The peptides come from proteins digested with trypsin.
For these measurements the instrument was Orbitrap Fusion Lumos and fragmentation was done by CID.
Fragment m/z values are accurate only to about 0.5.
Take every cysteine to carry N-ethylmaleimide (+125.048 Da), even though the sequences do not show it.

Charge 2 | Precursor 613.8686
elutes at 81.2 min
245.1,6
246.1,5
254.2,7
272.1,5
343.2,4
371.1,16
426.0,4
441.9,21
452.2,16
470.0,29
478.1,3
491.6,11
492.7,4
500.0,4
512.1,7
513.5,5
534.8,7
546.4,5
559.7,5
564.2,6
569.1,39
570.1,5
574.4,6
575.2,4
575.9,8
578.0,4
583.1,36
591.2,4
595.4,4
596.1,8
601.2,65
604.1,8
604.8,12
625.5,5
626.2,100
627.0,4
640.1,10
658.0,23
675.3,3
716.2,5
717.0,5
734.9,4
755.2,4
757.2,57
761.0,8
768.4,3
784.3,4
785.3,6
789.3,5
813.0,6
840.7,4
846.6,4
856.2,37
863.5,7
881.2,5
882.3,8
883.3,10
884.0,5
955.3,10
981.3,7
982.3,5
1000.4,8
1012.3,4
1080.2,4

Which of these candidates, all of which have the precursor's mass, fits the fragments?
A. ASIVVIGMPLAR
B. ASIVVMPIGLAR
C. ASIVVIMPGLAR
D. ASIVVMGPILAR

Option D, ASIVVMGPILAR. Counting the matched b and y ions gives 13 for A, 13 for B, 13 for C and 16 for D.

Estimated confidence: 99%
Fragment assignments:
  569.1 y5
  626.2 y6
  757.2 y7
  856.2 y8
  955.3 y9
  371.1 b4
  470.0 b5
  601.2 b6
  755.2 b8
  981.3 b10
  452.2 b5-H2O
  583.1 b6-H2O
  640.1 b7-H2O
  441.9 a5
  604.8 prec-H2O²⁺
  570.1 y5+i
  627.0 y6+i
  982.3 b10+i